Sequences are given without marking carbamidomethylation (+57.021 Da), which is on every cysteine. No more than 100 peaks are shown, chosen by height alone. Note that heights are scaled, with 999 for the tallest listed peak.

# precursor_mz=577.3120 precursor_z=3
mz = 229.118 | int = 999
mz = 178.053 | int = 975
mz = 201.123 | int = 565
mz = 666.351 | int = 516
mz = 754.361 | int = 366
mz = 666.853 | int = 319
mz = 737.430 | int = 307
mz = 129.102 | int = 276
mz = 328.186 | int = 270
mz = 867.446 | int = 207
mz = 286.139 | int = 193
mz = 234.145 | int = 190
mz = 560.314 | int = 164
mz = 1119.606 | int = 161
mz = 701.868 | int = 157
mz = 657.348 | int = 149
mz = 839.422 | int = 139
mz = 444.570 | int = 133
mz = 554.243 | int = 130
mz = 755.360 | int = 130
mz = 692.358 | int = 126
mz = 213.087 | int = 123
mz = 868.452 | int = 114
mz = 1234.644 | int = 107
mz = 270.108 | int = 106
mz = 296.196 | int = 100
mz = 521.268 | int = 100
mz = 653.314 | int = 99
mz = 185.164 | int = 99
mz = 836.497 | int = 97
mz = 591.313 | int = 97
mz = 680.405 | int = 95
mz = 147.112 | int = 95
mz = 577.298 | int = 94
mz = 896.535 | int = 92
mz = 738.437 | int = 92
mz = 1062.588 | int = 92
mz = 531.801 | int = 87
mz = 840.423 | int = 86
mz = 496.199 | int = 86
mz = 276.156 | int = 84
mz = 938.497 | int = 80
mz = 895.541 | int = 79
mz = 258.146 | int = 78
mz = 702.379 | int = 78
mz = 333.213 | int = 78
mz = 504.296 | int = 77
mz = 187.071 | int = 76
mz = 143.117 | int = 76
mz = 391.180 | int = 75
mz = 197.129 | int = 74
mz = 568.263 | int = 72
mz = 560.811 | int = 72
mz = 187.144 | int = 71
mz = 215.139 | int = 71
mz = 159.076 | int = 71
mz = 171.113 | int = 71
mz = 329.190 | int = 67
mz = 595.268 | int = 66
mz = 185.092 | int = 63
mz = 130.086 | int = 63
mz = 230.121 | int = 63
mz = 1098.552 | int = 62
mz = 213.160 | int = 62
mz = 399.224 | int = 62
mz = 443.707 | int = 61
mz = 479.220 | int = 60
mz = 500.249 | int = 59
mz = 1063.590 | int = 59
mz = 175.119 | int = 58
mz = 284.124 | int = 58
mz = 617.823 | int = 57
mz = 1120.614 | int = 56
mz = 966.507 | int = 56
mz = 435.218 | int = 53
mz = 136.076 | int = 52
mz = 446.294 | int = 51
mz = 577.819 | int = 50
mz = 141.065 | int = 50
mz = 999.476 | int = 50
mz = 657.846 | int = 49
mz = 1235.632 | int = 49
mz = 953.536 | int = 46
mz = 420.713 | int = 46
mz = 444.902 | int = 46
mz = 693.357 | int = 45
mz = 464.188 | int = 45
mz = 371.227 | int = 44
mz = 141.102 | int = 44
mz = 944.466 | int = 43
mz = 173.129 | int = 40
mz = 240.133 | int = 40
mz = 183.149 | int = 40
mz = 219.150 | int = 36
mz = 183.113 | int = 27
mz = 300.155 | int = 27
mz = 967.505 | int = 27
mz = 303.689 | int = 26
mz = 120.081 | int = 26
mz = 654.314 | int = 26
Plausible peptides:
* VEVAPDGPEVGPHLVSK: very strong
Modifications: none; Molecular formula: C77H124N20O25; Calculated mass: 1728.9046 Da; Bonds covered: 13 of 16; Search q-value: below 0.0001; Taxon: Amycolatopsis mediterranei
Identified fragments:
147.112 → y1
234.145 → y2
333.213 → y3
446.294 → y4
680.405 → y6
737.430 → y7
836.497 → y8
1062.588 → y10
531.801 → y10^2
1119.606 → y11
560.314 → y11^2
1234.644 → y12
617.823 → y12^2
666.351 → y13^2
701.868 → y14^2
229.118 → b2
328.186 → b3
399.224 → b4
129.102 → y1-H2O
130.086 → y1-NH3
215.139 → y4-NH3^2
657.348 → y13-H2O^2
201.123 → a2
371.227 → a4
143.117 → int. VA-CO
171.113 → int. VA
185.092 → int. PD-CO
185.164 → int. LV-CO
213.087 → int. PD
213.160 → int. LV
270.108 → int. PDG
284.124 → int. APD
300.155 → int. EVA
496.199 → int. PDGPE
595.268 → int. PDGPEV
230.121 → b2 isotope
329.190 → b3 isotope
560.811 → y11^2 isotope
657.846 → y13-H2O^2 isotope
666.853 → y13^2 isotope
738.437 → y7 isotope
1063.590 → y10 isotope
1120.614 → y11 isotope
Probably co-isolated: ADVLTVYDEK [z=2] - b2 187.071, y2 276.156, b3 286.139, y3 391.180, y4 554.243, y5 653.314, y6 754.361, y7 867.446, y8 966.507

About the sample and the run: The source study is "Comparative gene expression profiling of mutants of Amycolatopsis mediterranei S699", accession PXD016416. Sample source (organism): Amycolatopsis mediterranei S699. Conditions of this sample: material: cells. The digestion used trypsin. Mass spectrometer used: Q Exactive.